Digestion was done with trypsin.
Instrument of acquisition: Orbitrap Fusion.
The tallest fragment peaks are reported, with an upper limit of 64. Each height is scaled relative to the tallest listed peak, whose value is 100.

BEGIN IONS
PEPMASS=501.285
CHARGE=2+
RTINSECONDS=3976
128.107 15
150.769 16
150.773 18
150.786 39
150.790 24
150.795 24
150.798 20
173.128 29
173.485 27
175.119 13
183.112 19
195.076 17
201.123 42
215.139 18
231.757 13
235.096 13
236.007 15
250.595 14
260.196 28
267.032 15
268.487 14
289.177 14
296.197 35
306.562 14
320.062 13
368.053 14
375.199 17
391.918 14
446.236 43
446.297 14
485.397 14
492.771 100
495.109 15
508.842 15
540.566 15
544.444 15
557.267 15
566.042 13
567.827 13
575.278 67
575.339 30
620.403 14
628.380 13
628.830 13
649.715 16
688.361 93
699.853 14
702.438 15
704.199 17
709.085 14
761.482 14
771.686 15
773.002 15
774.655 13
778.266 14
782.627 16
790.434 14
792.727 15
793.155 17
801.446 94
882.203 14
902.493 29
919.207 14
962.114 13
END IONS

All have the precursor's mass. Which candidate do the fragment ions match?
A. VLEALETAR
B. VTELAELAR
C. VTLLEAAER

Chosen: C (VTLLEAAER). b and y ions with a match: 2 for A, 4 for B and 8 for C.

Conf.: 99%
Fragment ions: {"173.128": "a2", "175.119": "y1", "183.112": "b2-H2O", "201.123": "b2", "215.139": "internal TL", "296.197": "b3-H2O", "375.199": "y3", "446.236": "y4", "492.771": "p-NH3++", "557.267": "y5-H2O", "575.278": "y5", "688.361": "y6", "801.446": "y7", "902.493": "y8"}